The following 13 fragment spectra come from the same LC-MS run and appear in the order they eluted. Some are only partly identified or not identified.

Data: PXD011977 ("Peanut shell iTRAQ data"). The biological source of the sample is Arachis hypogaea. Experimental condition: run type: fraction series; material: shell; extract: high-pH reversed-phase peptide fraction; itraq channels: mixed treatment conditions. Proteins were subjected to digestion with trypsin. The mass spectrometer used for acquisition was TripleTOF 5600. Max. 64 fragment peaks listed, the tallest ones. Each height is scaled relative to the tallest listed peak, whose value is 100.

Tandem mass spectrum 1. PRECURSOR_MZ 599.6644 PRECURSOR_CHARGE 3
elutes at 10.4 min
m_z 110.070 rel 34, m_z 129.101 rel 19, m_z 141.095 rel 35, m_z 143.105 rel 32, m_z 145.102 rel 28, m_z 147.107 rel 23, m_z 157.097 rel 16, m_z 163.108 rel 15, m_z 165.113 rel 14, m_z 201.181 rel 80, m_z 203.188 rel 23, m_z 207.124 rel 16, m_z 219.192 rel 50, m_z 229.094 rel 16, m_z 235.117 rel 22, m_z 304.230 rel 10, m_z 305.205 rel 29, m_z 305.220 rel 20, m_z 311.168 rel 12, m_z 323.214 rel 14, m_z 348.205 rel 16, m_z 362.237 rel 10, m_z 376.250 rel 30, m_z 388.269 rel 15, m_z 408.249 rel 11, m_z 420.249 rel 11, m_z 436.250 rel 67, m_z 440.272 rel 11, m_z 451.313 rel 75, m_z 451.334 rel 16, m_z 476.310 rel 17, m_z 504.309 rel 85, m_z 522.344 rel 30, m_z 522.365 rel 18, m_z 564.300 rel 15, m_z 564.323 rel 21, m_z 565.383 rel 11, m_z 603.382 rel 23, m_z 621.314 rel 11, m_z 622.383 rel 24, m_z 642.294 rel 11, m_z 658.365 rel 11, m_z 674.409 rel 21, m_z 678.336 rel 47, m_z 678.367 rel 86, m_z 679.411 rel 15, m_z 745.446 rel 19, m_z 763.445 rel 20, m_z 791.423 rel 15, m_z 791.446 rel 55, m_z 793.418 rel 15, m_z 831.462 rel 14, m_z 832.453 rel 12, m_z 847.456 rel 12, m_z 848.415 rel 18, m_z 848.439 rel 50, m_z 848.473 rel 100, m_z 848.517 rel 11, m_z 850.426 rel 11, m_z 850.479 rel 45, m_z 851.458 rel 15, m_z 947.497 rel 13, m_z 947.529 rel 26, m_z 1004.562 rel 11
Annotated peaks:
| m/z | ion |
|---|---|
| 451.313 | y1+ +K(+304.21) |
| 622.383 | y3+ +GN |
| 679.411 | y4+ +G |
| 850.479 | y7+ +GGG |
| 436.250 | b1+ +(+304.21)-M |
| 564.323 | b2+ +Q |
| 678.367 | b4+ +GG |
| 791.446 | b5+ +L |
| 848.473 | b6+ +G |
| 947.529 | b7+ +V |
| 1004.562 | b8+ +G |
| 229.094 | internal GGN |
Ranked matches:
1. (+304.21)-MQGGLGVGGGGGNK(+304.21), 99%

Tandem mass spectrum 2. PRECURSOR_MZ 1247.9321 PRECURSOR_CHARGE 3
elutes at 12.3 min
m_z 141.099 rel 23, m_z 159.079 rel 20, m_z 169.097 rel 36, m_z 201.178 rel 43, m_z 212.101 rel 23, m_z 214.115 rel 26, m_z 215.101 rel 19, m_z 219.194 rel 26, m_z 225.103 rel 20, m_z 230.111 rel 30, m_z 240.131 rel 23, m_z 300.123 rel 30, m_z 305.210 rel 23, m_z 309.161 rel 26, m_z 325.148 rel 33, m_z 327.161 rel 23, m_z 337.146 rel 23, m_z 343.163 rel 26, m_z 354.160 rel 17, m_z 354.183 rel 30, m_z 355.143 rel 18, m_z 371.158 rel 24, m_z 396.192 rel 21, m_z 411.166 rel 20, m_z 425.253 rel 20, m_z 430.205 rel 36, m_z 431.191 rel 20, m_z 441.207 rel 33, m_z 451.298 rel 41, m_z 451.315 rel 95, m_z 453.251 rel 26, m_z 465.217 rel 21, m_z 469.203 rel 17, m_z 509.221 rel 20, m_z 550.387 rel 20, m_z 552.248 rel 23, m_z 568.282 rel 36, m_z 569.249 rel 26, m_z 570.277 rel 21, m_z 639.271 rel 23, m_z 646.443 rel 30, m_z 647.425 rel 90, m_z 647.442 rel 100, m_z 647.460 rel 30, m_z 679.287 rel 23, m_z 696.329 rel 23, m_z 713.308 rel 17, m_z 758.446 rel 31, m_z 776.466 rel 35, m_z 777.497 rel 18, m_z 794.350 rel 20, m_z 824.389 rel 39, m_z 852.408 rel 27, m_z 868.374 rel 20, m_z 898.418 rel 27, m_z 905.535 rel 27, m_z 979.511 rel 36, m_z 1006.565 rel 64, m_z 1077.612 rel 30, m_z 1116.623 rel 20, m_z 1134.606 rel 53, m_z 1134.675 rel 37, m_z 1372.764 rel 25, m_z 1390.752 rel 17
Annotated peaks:
| m/z | ion |
|---|---|
| 451.315 | y1+ +K(+304.21) |
| 550.387 | y2+ +V |
| 647.442 | y3+ +P |
| 776.466 | y4+ +E |
| 905.535 | y5+ +E |
| 1006.565 | y6+ +T |
| 1077.612 | y7+ +A |
| 1390.752 | y10+ +QQG |
| 979.511 | y16++ |
| 215.101 | b2+ +(+42.01)-AT |
| 343.163 | b3+ +Q |
| 1116.623 | y8-H2O+ |
| 1372.764 | y10-H2O+ |
| 325.148 | b3-H2O+ |
| 441.207 | internal PTQN |
Ranked matches:
1. (+42.01)-ATQSPTQNQNQGAESAEPAANVDQQGATEEPVK(+304.21), 90%

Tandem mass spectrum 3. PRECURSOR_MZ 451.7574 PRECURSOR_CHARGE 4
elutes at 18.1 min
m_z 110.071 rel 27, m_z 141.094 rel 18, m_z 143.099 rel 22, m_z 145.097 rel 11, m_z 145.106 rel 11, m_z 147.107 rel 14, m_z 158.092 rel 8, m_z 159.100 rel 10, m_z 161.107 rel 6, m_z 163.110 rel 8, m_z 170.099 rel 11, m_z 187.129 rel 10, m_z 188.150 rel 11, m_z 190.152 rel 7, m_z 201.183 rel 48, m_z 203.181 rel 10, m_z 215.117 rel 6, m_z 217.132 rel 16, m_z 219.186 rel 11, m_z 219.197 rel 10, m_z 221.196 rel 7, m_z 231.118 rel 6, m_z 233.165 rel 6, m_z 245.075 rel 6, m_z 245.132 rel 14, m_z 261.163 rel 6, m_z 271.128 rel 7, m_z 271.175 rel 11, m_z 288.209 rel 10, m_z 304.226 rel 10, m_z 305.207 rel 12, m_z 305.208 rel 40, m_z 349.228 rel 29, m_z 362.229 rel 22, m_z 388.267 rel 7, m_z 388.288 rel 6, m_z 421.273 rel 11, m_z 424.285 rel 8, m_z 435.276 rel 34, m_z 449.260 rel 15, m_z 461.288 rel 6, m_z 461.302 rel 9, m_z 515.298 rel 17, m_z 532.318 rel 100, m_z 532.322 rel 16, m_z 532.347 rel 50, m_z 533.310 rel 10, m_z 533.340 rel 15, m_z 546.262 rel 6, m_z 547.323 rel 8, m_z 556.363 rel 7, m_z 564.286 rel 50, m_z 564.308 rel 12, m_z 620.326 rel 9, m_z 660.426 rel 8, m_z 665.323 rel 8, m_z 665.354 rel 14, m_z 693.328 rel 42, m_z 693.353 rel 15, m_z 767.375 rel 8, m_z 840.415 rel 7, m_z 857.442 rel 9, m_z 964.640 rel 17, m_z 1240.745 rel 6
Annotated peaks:
| m/z | ion |
|---|---|
| 435.276 | y3+ +FIR |
| 532.322 | y4+ +P |
| 964.640 | y5+ +K(+304.21) |
| 1240.745 | y7+ +EF |
| 362.229 | b1+ +(+304.21)-G |
| 449.260 | b2+ +S |
| 564.286 | b3+ +D |
| 693.328 | b4+ +E |
| 840.415 | b5+ +F |
| 158.092 | y1-NH3+ |
| 271.175 | y2-NH3+ |
| 515.298 | y4-NH3+ |
| 421.273 | a2+ |
Ranked matches:
1. (+304.21)-GSDEFK(+304.21)PFIR, 99%

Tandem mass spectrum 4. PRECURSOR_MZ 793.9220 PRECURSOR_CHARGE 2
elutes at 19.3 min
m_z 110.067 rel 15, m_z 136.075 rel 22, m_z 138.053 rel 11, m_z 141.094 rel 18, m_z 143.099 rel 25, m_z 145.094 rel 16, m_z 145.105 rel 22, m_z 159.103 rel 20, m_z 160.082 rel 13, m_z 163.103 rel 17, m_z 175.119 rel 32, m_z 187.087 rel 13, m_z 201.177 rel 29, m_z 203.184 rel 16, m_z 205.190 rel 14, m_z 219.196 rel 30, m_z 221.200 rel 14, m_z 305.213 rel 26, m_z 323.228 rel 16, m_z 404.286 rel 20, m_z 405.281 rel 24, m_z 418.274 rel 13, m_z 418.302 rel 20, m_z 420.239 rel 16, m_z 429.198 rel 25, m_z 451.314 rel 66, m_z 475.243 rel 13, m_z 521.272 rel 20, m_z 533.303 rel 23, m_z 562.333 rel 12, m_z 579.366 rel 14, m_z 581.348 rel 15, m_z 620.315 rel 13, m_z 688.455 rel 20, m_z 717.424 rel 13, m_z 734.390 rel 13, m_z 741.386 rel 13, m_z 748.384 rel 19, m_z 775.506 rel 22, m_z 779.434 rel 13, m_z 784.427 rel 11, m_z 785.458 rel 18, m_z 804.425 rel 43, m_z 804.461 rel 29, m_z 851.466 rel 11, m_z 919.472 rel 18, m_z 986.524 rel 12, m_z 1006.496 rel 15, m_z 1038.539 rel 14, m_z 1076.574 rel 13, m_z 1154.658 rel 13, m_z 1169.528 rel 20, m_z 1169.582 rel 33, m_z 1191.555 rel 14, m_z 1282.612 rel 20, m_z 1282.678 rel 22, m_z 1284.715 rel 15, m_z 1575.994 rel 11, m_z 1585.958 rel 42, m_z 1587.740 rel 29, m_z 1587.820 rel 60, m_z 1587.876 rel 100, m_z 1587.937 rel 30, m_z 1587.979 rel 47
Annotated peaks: nothing assigned
Ranked matches: unknown

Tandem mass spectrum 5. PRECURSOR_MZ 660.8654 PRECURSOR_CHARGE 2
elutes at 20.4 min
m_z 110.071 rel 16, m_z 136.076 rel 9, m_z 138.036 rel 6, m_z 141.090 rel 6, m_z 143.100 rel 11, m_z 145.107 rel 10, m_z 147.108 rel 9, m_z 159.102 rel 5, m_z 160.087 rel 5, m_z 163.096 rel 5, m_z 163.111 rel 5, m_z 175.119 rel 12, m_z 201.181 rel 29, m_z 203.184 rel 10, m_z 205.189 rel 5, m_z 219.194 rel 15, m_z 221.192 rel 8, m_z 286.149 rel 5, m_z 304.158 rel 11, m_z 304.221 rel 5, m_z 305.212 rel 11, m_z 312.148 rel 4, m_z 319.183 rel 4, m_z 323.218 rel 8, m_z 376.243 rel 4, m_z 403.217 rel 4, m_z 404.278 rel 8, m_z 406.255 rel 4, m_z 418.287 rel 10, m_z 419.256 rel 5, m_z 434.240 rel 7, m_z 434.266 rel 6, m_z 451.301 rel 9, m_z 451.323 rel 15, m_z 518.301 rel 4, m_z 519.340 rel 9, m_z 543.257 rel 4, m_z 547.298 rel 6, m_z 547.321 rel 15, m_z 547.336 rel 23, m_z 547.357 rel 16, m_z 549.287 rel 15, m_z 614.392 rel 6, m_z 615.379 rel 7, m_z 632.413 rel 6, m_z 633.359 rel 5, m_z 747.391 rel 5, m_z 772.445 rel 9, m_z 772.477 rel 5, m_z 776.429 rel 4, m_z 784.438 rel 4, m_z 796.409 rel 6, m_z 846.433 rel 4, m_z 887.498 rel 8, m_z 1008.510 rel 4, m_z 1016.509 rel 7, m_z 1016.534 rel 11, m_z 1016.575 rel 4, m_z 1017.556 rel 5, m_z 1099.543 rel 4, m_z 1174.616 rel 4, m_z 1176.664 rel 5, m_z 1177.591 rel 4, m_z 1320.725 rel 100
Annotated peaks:
| m/z | ion |
|---|---|
| 175.119 | y1+ +R |
| 304.158 | y2+ +E |
| 772.445 | y6+ |
| 887.498 | y7+ +D |
| 549.287 | b2+ +(+304.21)-ED |
| 286.149 | y2-H2O+ |
| 406.255 | a1+ |
| 1320.725 | p+ |
| 305.212 | intact tag |
Ranked matches:
1. (+304.21)-EDLILEER, 55%

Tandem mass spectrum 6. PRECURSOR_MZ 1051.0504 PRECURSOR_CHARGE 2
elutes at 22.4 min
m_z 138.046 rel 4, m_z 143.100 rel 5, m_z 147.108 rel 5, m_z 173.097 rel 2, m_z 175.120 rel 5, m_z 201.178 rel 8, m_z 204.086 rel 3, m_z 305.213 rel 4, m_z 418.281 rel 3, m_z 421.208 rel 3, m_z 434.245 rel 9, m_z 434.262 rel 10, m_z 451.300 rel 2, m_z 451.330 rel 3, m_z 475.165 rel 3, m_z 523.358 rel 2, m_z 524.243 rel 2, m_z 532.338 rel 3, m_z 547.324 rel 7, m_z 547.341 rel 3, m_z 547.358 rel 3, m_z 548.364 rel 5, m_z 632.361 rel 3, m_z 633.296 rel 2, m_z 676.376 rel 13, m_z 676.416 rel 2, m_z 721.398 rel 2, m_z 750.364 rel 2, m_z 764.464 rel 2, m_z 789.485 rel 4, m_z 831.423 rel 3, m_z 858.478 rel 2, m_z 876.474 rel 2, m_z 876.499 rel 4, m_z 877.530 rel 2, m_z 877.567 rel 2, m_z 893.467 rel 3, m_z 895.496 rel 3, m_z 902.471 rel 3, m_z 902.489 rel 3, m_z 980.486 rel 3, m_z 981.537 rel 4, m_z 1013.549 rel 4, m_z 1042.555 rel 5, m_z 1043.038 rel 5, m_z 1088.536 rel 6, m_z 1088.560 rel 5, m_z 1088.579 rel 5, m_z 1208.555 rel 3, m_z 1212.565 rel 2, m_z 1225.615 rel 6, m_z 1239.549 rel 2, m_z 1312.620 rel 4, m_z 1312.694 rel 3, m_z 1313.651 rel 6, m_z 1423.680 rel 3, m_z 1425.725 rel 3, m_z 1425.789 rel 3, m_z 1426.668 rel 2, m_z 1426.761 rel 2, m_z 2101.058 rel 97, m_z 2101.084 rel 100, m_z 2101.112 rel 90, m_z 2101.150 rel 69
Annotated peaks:
| m/z | ion |
|---|---|
| 175.120 | y1+ +R |
| 902.471 | y8+ |
| 1088.560 | y9+ +W |
| 1225.615 | y10+ +H |
| 1312.620 | y11+ +S |
| 1425.725 | y12+ +I |
| 434.262 | b1+ +(+304.21)-E |
| 547.341 | b2+ +I |
| 676.376 | b3+ +E |
| 876.499 | b5+ +IS |
| 1013.549 | b6+ +H |
| 858.478 | b5-H2O+ |
| 1042.555 | p-NH3++ |
| 2101.112 | p+ |
| 305.213 | intact tag |
Ranked matches:
1. (+304.21)-EIEISHWGNVQVTER, 90%

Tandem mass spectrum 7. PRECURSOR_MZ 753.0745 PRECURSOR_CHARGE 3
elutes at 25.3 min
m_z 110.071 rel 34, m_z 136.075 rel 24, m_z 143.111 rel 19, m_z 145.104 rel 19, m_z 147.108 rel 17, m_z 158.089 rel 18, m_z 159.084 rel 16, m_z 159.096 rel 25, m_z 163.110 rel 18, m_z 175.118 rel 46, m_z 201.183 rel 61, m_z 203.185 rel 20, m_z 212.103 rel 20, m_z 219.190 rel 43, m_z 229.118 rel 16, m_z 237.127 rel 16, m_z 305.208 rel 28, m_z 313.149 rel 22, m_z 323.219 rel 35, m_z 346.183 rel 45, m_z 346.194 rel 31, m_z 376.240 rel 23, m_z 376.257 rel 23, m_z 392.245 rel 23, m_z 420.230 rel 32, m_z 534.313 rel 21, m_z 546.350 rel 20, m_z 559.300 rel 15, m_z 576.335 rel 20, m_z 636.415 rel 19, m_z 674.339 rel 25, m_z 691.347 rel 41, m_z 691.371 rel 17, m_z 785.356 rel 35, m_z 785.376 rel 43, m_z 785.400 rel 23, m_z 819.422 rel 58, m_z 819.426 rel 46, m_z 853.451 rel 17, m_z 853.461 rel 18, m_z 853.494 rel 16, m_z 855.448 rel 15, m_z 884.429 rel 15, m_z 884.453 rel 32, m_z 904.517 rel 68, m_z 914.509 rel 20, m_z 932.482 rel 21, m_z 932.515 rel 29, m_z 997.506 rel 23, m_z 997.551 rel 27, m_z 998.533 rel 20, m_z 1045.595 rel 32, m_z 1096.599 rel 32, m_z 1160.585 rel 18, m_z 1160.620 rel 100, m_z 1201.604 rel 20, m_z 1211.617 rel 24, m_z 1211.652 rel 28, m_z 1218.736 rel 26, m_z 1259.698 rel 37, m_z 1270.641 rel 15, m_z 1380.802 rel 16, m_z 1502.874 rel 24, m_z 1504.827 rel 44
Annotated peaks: nothing assigned
Ranked matches: none found

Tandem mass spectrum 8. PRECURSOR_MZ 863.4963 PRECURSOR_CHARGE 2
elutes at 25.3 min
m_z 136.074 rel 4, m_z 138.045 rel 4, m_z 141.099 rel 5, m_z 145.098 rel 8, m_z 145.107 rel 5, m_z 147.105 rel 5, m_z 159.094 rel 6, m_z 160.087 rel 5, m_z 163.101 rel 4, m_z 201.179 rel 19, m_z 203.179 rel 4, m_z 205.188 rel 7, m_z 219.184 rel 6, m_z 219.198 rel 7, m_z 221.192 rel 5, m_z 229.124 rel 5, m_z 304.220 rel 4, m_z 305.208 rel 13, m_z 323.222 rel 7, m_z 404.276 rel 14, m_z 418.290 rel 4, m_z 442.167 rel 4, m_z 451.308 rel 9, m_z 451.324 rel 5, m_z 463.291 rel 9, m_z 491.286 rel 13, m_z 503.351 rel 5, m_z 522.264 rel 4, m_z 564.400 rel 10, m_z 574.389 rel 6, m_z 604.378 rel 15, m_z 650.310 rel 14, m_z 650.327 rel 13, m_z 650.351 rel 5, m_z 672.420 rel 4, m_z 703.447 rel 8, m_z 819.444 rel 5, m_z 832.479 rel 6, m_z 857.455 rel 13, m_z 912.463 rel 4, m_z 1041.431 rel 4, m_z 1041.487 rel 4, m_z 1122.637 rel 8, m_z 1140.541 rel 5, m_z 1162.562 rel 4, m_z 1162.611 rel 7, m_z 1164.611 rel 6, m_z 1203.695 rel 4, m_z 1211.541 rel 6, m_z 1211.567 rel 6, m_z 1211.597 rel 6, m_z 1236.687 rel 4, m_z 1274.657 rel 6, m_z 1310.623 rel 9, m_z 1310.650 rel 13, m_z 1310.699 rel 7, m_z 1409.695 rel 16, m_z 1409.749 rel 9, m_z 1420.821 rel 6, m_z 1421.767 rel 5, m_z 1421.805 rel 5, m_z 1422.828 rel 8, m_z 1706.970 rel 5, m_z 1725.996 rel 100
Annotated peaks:
| m/z | ion |
|---|---|
| 451.324 | y1+ +K(+304.21) |
| 564.400 | y2+ +I |
| 1122.637 | y7+ |
| 491.286 | b1+ +(+304.21)-W |
| 604.378 | b2+ +L |
| 703.447 | b3+ +V |
| 832.479 | b4+ +E |
| 1162.611 | b7+ +NTD |
| 463.291 | a1+ |
| 1725.996 | p+ |
| 159.094 | imm(W) |
Ranked matches:
1. (+304.21)-WLVENTDIK(+304.21), 98%

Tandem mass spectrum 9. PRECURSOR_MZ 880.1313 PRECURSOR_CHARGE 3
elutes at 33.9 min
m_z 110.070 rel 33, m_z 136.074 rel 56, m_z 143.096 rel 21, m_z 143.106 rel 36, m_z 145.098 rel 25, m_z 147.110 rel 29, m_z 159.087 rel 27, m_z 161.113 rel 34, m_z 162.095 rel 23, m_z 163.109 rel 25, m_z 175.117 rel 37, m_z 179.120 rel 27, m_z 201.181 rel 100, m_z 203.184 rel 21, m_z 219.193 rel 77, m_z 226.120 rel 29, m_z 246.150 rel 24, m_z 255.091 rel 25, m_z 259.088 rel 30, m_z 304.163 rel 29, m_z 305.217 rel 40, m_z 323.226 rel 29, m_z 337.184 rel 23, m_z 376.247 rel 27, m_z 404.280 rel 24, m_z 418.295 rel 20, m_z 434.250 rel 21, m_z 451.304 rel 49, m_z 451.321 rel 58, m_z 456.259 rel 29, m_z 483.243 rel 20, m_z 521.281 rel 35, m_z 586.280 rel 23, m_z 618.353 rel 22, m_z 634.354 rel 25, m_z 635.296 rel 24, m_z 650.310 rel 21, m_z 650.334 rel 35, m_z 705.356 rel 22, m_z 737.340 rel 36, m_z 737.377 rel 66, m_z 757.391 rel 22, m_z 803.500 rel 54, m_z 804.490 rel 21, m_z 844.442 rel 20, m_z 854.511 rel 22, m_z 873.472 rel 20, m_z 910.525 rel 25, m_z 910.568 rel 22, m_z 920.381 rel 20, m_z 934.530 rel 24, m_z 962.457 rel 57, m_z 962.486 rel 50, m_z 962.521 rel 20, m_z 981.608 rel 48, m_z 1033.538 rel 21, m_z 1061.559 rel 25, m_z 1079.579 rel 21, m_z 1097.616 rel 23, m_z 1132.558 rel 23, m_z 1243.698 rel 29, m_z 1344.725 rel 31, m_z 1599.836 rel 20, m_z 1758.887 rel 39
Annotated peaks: nothing assigned
Ranked matches: no confident match

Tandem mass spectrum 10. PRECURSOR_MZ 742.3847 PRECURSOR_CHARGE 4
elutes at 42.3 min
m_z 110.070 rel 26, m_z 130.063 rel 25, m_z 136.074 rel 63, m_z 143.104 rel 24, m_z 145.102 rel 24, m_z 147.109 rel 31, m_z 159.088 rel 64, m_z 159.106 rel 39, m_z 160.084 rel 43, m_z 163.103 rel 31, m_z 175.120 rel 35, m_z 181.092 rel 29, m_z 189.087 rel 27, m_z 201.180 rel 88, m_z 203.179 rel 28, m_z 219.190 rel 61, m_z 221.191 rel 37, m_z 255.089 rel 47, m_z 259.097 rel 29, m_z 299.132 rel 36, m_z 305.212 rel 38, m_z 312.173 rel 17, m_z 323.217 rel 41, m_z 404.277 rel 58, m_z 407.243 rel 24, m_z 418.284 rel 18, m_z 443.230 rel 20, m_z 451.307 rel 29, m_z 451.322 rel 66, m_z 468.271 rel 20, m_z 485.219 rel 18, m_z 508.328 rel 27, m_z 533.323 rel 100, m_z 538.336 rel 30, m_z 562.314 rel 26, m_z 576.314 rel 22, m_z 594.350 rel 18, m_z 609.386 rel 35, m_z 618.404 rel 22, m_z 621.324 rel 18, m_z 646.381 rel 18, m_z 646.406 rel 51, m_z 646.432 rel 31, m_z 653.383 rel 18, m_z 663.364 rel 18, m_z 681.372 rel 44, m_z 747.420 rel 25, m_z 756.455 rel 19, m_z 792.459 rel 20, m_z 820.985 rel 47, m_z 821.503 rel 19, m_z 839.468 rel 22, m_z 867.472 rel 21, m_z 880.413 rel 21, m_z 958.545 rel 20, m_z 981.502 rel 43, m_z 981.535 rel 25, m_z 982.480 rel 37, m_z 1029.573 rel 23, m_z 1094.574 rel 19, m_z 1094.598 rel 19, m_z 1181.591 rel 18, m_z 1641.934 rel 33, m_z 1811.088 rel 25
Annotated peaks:
| m/z | ion |
|---|---|
| 451.322 | y1+ +K(+304.21) |
| 609.386 | y3+ +TG |
| 756.455 | y4+ +F |
| 594.350 | b3+ +(+304.21)-TST |
| 681.372 | b4+ +S |
| 981.502 | b6+ +WN |
| 1094.574 | b7+ +I |
| 663.364 | b4-H2O+ |
| 305.212 | intact tag |
Ranked matches:
1. (+304.21)-TSTSWNIAPSNWQFGQTFTGK(+304.21), 90%

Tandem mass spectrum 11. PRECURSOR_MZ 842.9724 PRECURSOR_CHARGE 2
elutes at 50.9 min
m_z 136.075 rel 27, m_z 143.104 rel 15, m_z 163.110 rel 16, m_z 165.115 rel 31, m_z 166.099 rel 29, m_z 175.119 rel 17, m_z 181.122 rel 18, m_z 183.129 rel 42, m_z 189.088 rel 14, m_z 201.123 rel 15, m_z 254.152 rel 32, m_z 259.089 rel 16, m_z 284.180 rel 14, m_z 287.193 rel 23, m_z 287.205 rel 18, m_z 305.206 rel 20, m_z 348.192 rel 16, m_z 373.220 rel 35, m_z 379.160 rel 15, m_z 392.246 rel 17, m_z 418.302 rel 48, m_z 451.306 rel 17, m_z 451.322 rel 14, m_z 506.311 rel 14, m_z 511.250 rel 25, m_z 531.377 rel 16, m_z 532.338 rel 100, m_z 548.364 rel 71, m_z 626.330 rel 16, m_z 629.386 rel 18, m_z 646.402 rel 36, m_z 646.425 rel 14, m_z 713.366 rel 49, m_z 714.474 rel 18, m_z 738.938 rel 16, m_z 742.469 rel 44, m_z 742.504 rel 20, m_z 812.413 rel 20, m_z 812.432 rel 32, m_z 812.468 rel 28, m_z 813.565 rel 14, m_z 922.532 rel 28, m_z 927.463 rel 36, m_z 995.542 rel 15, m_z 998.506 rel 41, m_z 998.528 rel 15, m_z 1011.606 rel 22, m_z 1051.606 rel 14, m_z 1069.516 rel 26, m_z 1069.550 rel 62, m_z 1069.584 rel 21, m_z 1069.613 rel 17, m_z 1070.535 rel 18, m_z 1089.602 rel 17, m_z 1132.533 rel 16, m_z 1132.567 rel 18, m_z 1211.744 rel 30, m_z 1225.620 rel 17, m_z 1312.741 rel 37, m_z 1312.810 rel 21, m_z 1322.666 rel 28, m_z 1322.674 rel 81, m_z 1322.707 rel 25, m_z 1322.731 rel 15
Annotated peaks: nothing assigned
Ranked matches: unidentified

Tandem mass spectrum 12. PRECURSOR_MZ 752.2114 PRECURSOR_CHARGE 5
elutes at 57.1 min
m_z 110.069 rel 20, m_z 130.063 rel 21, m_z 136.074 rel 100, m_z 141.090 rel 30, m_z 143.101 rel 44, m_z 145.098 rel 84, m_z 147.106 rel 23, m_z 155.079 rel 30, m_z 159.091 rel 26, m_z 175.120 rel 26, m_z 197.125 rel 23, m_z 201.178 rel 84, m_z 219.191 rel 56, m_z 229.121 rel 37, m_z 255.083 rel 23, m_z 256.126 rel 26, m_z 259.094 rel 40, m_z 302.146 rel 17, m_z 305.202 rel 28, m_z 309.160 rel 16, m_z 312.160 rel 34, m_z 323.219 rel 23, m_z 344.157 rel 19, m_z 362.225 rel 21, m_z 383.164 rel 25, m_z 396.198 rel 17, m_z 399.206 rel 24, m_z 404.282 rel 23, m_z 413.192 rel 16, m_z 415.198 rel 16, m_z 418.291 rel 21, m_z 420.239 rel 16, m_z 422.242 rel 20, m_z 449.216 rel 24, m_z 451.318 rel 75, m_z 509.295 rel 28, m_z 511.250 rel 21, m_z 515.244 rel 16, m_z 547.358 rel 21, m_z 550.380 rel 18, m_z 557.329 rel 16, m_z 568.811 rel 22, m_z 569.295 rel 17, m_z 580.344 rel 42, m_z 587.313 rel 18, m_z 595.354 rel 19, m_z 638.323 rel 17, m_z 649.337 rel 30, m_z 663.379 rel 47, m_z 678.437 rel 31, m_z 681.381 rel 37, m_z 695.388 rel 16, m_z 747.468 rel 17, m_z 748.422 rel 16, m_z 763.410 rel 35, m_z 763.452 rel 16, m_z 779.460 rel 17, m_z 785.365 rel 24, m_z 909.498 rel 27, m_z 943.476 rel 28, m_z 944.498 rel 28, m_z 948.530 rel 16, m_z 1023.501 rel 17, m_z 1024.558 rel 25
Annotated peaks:
| m/z | ion |
|---|---|
| 451.318 | y1+ +K(+304.21) |
| 550.380 | y2+ +V |
| 678.437 | y4+ +GA |
| 663.379 | y11++ |
| 362.225 | b1+ +(+304.21)-G |
| 509.295 | b2+ +F |
| 580.344 | b3+ +A |
| 681.381 | b4+ +T |
| 909.498 | b6+ +ID |
Ranked matches:
1. (+304.21)-GFATIDNLALVNVEGTGMAGVPGTASAIFGAVK(+304.21), 90%

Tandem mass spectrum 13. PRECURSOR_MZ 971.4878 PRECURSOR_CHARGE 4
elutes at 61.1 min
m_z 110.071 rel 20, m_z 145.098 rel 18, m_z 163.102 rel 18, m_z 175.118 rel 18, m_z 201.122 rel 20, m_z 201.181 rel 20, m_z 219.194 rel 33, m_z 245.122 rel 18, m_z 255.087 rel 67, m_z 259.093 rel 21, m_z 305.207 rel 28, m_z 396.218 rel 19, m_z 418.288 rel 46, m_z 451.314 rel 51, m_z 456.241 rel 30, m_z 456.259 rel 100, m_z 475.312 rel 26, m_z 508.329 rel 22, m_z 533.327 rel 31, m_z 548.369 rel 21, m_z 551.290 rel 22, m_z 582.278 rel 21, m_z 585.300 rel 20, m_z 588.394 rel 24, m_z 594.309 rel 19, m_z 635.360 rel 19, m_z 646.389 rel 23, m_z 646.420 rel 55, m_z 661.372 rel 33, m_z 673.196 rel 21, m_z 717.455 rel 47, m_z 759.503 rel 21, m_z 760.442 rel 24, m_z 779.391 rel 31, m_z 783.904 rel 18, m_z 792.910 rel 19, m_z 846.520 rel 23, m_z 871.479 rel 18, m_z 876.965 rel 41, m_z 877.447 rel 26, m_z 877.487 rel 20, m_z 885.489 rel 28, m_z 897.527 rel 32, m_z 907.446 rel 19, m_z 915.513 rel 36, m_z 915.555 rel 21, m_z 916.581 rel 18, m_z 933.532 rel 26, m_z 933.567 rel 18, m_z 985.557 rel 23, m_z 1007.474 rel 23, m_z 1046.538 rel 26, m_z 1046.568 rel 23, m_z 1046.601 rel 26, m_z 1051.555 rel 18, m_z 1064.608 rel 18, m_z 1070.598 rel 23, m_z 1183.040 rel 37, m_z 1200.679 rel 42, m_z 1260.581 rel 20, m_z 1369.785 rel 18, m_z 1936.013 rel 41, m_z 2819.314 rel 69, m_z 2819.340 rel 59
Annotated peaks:
| m/z | ion |
|---|---|
| 175.118 | y1+ +R |
| 456.259 | y4+ +PPS |
| 585.300 | y5+ +E |
| 1007.474 | y9+ |
| 1183.040 | y22++ |
| 2819.340 | y26+ |
| 533.327 | b2+ +(+304.21)-ID |
| 646.420 | b3+ +L |
| 759.503 | b4+ +L |
| 846.520 | b5+ +S |
| 933.567 | b6+ +S |
| 1064.608 | b7+ +M |
| 245.122 | y2-NH3+ |
| 915.555 | b6-H2O+ |
| 1046.601 | b7-H2O+ |
| 110.071 | imm(H) |
Ranked matches:
1. (+304.21)-IDLLSSMPPFLGGGEMISDVFLDHSTYAEPPSR, 90%